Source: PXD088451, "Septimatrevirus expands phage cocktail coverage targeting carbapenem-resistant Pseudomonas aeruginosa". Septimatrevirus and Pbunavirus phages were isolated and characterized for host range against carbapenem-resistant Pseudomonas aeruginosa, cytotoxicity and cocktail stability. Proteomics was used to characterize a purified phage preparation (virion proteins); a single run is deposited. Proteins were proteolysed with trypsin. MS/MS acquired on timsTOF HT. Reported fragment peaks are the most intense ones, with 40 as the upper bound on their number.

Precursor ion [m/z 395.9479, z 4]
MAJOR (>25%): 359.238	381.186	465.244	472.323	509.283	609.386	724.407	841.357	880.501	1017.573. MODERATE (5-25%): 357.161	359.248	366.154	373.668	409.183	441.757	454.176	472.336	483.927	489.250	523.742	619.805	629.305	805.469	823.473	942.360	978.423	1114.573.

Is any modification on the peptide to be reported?
Nope.

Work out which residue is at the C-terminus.
Arginine, i.e. R.

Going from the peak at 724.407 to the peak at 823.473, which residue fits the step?
That is a gap of 99.066, so it matches valine (V) (residue mass 99.068).

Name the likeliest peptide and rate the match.
MGFNNHGVDHLLAR, high, 99%

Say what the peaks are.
[(359.238, "y3+"), (366.154, "internal NNH"), (409.183, "internal HGVD"), (465.244, "internal VDHL"), (472.323, "y4+"), (509.283, "y9++"), (609.386, "y5+"), (724.407, "y6+"), (805.469, "y7-H2O+"), (823.473, "y7+"), (880.501, "y8+"), (1017.573, "y9+"), (1114.573, "y10-NH3+")]

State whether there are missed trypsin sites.
Missed cleavages: none.

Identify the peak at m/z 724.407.
The annotation at m/z 724.407 is y6+, which stands for the last 6 residues (DHLLAR), charge 1+.

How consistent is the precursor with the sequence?
By calculation the m/z is 395.9492, which means an error of -3.3 ppm.